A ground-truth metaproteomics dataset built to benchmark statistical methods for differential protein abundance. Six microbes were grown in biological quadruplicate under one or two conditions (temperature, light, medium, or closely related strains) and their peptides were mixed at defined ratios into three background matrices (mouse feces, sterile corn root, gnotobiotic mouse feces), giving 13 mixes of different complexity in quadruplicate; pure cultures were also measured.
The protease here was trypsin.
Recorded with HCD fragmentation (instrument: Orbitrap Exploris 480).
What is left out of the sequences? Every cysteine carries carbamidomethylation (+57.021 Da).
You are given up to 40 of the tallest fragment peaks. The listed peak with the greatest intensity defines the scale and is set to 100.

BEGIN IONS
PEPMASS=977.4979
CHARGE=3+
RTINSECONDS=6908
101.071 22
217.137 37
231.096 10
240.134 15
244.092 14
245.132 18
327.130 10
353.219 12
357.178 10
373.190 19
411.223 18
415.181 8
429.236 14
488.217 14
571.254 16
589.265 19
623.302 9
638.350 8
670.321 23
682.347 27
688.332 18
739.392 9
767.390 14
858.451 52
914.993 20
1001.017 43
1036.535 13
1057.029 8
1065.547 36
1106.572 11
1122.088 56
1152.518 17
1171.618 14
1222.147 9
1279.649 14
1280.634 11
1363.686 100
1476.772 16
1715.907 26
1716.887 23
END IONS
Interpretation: MLQDTVLEGDLPAALPTEGSLRPDTYK
Reliability: 99%
Elemental formula: C128H208N32O44S
Calculated monoisotopic mass: 2929.4743 Da
Backbone bonds with an ion: 14 of 26
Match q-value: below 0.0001
Precursor neutral mass: 2929.472 Da
Order not fixed by the main ion series: M1-L2, G9-D10, P12-A14, P16-E18, G19-R22, P23-D24, T25-K27
Assigned peaks: y3 = 411.223, y5 = 623.302, y9 = 1036.535, y12 = 1363.686, y12++ = 682.347, y13 = 1476.772, y16 = 1715.907, y16++ = 858.451, y17++ = 914.993, y19++ = 1001.017, y20++ = 1065.547, y21++ = 1122.088, y22++ = 1171.618, y23++ = 1222.147, y24++ = 1279.649, b2 = 245.132, b3 = 373.190, b4 = 488.217, b5 = 589.265, b6 = 688.332, y20-NH3++ = 1057.029, b5-H2O = 571.254, b6-H2O = 670.321, a2 = 217.137, TE internal = 231.096, PAA internal = 240.134, QD internal = 244.092, LPAA internal = 353.219, LQD internal = 357.178, LEGD internal = 415.181, DTVL internal = 429.236, Imm-Q = 101.071